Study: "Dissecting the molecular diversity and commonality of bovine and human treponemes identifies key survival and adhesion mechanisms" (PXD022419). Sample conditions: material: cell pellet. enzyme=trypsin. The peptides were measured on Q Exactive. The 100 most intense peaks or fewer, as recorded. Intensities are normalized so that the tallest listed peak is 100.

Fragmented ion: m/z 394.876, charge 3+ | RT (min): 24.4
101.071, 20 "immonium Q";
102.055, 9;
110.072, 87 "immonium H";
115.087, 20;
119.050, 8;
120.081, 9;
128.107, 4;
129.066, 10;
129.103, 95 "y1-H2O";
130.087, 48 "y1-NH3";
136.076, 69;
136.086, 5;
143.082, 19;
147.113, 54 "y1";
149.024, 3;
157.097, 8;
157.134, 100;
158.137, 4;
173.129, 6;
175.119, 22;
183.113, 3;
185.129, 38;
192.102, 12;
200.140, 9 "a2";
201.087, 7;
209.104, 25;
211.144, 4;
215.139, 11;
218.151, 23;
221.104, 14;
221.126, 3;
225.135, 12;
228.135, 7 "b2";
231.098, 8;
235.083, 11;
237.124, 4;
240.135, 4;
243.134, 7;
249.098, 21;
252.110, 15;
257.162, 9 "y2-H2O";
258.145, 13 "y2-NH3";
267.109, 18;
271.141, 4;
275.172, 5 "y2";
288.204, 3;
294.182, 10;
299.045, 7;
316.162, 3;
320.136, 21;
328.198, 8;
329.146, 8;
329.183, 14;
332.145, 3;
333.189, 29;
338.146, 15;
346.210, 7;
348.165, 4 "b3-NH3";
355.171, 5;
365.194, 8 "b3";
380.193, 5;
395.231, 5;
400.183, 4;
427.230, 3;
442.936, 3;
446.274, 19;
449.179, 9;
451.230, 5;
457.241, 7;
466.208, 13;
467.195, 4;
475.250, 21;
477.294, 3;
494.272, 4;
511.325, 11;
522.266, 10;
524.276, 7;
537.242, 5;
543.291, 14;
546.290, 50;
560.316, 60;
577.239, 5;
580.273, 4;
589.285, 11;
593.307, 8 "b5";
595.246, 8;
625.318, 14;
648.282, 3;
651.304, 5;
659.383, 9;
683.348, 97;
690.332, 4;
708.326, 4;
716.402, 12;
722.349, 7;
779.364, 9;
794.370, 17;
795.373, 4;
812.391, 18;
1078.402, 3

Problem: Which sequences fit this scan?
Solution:
1. LNHIDDSIQK (prob. 99%)
Probably mixed in: LAALEHAEQAK, 3+, precursor 394.22. Ions: b2 (185.13); y2 (218.15); y3 (346.21); y4 (475.25); y5 (546.29); y6 (683.35); y7 (812.39)